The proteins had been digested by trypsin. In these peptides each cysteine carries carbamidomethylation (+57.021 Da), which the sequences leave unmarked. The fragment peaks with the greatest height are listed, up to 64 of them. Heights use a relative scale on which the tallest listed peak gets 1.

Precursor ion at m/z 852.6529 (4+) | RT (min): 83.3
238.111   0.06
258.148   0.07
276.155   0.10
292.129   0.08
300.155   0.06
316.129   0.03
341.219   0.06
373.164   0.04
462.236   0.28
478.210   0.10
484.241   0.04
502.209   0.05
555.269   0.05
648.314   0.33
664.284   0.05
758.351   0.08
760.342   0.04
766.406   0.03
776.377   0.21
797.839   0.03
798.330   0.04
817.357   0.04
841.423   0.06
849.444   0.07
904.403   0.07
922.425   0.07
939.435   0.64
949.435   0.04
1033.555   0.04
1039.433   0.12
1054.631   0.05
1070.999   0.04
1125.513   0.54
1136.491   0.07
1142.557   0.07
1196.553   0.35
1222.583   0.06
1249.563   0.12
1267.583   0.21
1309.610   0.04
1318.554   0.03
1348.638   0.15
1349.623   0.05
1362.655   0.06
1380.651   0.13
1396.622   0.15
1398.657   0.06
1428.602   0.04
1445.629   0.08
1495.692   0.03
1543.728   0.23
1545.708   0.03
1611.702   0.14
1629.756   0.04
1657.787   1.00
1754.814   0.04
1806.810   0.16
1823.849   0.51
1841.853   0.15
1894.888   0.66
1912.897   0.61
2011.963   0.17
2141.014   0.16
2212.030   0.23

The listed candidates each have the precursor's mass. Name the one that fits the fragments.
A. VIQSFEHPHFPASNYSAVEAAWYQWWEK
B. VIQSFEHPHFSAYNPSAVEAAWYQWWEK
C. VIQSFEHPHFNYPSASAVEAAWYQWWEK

The answer is B, VIQSFEHPHFSAYNPSAVEAAWYQWWEK. How many b and y ions does each candidate match? 21 for A, 24 for B and 21 for C.

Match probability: 99%
Interpreted peaks: 258.148 -> y2-H2O | 276.155 -> y2 | 292.129 -> int(YQ) | 300.155 -> int(AVE) | 316.129 -> int(WE) | 341.219 -> b3 | 373.164 -> int(WW) | 462.236 -> y3 | 478.210 -> int(WYQ) | 484.241 -> int(PSAVE) | 502.209 -> int(WWE) | 648.314 -> y4 | 664.284 -> int(WYQW) | 758.351 -> y5-H2O | 776.377 -> y5 | 841.423 -> b7 | 922.425 -> y6-NH3 | 939.435 -> y6 | 1070.999 -> b19(2+) | 1125.513 -> y7 | 1196.553 -> y8 | 1222.583 -> b10 | 1249.563 -> y9-H2O | 1267.583 -> y9 | 1309.610 -> b11 | 1362.655 -> b12-H2O | 1380.651 -> b12 | 1396.622 -> y10 | 1495.692 -> y11 | 1543.728 -> b13 | 1657.787 -> b14 | 1754.814 -> b15 | 1823.849 -> b16-H2O | 1841.853 -> b16 | 1894.888 -> b17-H2O | 1912.897 -> b17 | 2011.963 -> b18 | 2141.014 -> b19 | 2212.030 -> b20